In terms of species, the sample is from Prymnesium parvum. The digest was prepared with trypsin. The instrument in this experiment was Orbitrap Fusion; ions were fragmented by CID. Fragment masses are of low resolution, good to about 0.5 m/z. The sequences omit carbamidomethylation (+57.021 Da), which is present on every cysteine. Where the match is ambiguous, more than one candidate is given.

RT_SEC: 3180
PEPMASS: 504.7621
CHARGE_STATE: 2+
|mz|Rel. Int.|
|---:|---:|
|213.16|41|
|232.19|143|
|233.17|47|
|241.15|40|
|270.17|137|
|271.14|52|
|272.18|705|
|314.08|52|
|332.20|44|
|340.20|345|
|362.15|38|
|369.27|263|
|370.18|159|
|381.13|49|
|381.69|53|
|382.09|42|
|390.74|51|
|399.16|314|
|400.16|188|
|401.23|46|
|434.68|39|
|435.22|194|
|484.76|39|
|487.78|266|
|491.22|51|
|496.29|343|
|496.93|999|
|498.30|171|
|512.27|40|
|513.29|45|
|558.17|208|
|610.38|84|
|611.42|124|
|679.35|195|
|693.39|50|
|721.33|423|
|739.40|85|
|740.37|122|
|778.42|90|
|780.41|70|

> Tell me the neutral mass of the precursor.
1007.510 Da, found by subtracting 1.00728 from the m/z and multiplying the difference by 2.

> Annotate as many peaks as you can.
399.16 b3; 369.27 y3; 232.19 y2; 270.17 b2; 739.40 y6; 610.38 y5; 381.13 b3-H2O; 512.27 b4

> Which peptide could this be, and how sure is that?
(fo)-LQELQHGR - 85%; or anything else - 15%

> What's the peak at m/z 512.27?
Peak at m/z 512.27, assigned b4: the first 4 residues (LQEL), charge 1+.